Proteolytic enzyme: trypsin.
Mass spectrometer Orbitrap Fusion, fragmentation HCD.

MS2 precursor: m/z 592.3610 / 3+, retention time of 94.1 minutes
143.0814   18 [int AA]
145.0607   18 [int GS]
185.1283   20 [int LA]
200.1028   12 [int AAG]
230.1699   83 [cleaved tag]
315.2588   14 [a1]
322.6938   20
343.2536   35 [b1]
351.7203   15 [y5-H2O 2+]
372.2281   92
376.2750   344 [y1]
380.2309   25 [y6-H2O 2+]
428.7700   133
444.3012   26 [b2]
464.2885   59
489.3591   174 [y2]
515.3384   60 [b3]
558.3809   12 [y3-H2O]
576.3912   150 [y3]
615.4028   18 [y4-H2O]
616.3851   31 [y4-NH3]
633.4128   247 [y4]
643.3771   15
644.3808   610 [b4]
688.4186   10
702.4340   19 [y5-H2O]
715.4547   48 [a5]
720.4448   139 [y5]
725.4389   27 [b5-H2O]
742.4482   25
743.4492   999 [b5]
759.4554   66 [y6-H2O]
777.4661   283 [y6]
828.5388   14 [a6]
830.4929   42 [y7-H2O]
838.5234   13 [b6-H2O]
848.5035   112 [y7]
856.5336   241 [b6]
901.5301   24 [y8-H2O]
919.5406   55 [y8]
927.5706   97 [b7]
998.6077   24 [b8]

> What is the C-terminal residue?
Lysine, K.

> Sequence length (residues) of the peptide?
Residues: 14.

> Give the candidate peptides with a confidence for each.
- [TMT6plex]-ITAEVLAAGSGSLK[TMT6plex] (firm)

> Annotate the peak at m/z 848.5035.
The peak at m/z 848.5035 is y7: the last 7 residues (AGSGSLK), charge 1+.

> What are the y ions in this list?
y1, y2, y3, y4, y5, y6, y7 and y8.

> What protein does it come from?
GH03305p (Phgdh, Q9VKI8), residues 58 to 71.